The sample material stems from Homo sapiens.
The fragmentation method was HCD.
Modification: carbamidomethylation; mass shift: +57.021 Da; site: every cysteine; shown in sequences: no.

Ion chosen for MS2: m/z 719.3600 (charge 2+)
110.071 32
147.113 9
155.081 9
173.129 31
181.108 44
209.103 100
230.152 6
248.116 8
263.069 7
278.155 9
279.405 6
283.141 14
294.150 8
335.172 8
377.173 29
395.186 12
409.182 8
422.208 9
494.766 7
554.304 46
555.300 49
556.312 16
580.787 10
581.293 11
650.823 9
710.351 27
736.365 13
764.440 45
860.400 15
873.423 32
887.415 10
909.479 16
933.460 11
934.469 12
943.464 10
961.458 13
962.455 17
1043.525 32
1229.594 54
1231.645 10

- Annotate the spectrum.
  {"Imm-H": 110.071, "y1": 147.113, "a2": 181.108, "b2": 209.103, "y2": 278.155, "y3": 335.172, "b3-H2O": 377.173, "b3": 395.186, "y4": 422.208, "b11++": 580.787, "b11++ isotope": 581.293, "y12++": 650.823, "precursor-H2O++": 710.351, "y7": 736.365, "y8": 873.423, "y10": 1043.525, "y11": 1229.594}

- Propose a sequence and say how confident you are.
  HAWGLHSNISGMK - 0.90